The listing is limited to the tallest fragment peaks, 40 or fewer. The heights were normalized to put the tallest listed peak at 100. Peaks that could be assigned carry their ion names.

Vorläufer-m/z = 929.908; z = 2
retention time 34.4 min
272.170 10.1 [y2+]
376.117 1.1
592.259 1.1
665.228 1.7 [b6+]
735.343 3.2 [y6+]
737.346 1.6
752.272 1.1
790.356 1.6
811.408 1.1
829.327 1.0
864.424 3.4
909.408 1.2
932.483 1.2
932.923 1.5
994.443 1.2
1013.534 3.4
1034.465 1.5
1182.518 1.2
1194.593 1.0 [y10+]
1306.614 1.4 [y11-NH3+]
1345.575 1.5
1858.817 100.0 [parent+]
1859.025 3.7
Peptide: MSADMESIMKGYQDPR (90%)
Molecular formula: C76H123N21O27S3; Calculated mass: 1857.8059 Da; Source protein: RagB/SusD domain protein (Fjoh_4558, A5FB66); Protein positions: 285-300; Species: Flavobacterium johnsoniae; Residues the ladder does not order: M1-E6, S7-K10, G11-D14, P15-R16

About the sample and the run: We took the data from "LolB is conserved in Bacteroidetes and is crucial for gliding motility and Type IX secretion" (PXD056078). The sample comes from Flavobacterium johnsoniae. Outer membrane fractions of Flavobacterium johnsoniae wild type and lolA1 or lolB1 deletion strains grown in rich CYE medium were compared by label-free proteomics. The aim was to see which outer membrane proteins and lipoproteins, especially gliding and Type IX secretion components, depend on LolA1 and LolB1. Digestion of the proteins employed trypsin. Acquisition instrument: timsTOF Pro.